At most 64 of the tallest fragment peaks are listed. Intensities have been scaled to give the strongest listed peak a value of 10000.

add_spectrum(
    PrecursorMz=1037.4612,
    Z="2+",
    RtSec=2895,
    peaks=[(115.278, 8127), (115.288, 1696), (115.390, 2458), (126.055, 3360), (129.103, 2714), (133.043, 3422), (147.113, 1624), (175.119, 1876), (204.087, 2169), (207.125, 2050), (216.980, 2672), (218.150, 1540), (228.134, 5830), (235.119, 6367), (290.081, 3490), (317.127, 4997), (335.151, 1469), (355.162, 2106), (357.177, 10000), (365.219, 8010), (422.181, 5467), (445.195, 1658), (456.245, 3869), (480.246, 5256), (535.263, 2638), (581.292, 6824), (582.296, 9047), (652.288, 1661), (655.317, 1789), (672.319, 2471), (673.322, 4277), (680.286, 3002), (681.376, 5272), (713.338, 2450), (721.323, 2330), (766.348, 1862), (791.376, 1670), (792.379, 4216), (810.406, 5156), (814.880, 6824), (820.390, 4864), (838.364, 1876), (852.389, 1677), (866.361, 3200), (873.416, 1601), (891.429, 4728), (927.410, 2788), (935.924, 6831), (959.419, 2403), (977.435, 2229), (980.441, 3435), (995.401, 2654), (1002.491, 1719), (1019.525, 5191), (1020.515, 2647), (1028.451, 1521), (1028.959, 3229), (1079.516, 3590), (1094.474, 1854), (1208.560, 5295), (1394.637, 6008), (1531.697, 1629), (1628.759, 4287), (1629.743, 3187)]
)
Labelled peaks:
- 129.103: a2
- 133.043: imm C(cam)
- 175.119: y1
- 317.127: b3
- 335.151: y2
- 357.177: EVQ internal
- 422.181: y3
- 535.263: y4
- 652.288: a6
- 680.286: b6
- 766.348: y10²⁺
- 814.880: y11²⁺
- 838.364: a7
- 852.389: y5
- 866.361: b7
- 959.419: y13²⁺
- 980.441: y6
- 995.401: b8
- 1028.451: parent-H2O²⁺
- 1028.959: parent-NH3²⁺
- 1079.516: y7
- 1094.474: b9
- 1208.560: y8
- 1394.637: y9
- 1531.697: y10
- 1628.759: y11
Rank 1: GVC(cam)EPHWEVQN(hexnac)ISC(cam)R, high
Elemental formula: C86H132N26O30S2
Calculated monoisotopic mass: 2072.9044 Da
Precursor error: +1.7 ppm
Share of listed intensity explained: 38%
Bond coverage: 13 of 14
Taxon: Mus musculus
Measured neutral mass: 2072.908 Da
Residues whose order the peaks leave open: G1-V2

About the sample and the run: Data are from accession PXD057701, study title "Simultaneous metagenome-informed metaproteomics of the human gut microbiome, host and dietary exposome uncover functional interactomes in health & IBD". Species listed for the study: Homo sapiens and Mus musculus. Digestion of the proteins employed trypsin. Fragmentation: HCD.